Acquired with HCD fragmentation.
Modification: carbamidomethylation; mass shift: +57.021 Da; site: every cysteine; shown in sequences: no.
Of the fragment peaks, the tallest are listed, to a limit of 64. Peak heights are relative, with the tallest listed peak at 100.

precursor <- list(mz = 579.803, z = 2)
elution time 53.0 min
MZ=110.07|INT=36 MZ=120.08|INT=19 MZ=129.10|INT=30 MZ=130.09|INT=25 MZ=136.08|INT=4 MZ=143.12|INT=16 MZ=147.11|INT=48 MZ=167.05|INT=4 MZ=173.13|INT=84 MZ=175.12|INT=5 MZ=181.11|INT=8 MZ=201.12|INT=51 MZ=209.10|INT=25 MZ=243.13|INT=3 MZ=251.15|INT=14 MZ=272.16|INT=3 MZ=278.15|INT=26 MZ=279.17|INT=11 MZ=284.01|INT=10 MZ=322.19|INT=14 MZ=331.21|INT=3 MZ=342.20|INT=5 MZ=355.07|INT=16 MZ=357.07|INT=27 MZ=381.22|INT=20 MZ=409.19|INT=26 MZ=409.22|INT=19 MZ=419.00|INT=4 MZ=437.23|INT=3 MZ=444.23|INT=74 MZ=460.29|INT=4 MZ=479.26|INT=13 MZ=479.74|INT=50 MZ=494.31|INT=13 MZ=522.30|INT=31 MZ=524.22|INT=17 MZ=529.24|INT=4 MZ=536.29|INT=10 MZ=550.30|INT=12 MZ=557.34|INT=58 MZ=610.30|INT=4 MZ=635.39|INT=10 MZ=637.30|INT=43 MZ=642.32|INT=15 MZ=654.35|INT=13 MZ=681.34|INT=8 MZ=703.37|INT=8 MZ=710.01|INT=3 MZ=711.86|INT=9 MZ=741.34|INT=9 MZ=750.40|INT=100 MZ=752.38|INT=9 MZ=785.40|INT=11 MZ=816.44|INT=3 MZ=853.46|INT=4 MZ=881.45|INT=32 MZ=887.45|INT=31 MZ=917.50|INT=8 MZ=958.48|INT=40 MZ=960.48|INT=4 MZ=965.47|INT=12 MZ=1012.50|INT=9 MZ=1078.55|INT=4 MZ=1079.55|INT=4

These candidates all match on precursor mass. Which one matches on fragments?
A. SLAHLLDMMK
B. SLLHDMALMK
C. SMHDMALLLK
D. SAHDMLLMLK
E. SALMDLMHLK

Candidate A.

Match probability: 99%
Marked peaks: 110.07 = immonium H, 129.10 = y1-H2O, 130.09 = y1-NH3, 147.11 = y1, 173.13 = a2, 181.11 = int AH-CO, 201.12 = b2, 209.10 = int AH, 251.15 = int HL, 272.16 = b3, 278.15 = y2, 322.19 = int LAH, 342.20 = int LLD, 381.22 = a4, 409.19 = y3, 409.22 = b4, 444.23 = y7^2, 479.26 = int HLLD, 479.74 = y8^2, 494.31 = a5, 522.30 = b5, 524.22 = y4, 536.29 = y9^2, 635.39 = b6, 637.30 = y5, 853.46 = a8, 881.45 = b8, 887.45 = y7, 958.48 = y8, 1012.50 = b9